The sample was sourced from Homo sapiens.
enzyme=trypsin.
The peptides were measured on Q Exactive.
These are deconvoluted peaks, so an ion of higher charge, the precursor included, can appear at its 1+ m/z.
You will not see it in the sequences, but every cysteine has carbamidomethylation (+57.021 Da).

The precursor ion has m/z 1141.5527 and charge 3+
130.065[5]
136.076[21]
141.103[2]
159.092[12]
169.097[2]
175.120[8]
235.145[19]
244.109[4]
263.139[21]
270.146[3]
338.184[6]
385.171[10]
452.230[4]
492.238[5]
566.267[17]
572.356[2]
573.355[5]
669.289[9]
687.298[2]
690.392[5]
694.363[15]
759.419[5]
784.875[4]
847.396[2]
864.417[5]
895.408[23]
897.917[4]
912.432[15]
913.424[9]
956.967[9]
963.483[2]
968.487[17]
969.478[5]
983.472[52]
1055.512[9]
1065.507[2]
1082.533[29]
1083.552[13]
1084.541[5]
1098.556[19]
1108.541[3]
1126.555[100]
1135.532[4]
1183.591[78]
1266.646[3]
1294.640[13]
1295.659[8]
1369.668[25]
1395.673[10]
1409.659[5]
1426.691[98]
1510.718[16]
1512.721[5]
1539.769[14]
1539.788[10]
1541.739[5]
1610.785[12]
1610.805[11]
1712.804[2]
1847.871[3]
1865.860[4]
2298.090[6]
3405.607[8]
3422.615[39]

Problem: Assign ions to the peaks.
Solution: 1126.555 = b10, 1426.691 = y11, 1183.591 = y9, 983.472 = y7, 1082.533 = y8, 1369.668 = y10, 895.408 = y6-NH3, 263.139 = b2, 136.076 = immonium Y, 1098.556 = a10, 235.145 = a2, 566.267 = y4, 968.487 = b8, 1510.718 = b14, 694.363 = y5, 912.432 = y6, 1539.769 = y12, 1294.640 = b12, 159.092 = immonium W, 1610.805 = y13, 1395.673 = b13, 385.171 = int. PATD, 1055.512 = b9, 956.967 = y17(2+), 175.120 = y1, 338.184 = y2, 492.238 = y7(2+), 690.392 = b6, 1409.659 = y11-NH3, 1865.860 = b19-H2O, 1135.532 = p-H2O(3+), 897.917 = b18-H2O(2+), 244.109 = int. GW, 452.230 = y3, 270.146 = int. PAT, 1108.541 = b10-H2O, 1266.646 = a12, 169.097 = int. AP, 141.103 = int. AP-CO, 1065.507 = y8-NH3, 847.396 = b17-H2O(2+)

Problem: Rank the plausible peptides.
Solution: YVLTGRYDSAPATDGSGTALGWTVAW(+31.99)KNNYR (prob. 90%)

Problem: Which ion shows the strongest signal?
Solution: What appears at m/z 1126.555 is b10, namely the first 10 residues (YVLTGRYDSA), charge 1+.

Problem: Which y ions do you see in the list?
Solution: y1, y2, y3, y4, y5, y6, y7, y8, y9, y10, y11, y12, y13 and y17.

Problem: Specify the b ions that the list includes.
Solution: b2, b6, b8, b9, b10, b12, b13 and b14.

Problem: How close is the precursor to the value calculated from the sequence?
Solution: Theoretical m/z 1141.5515; mass error +1.0 ppm.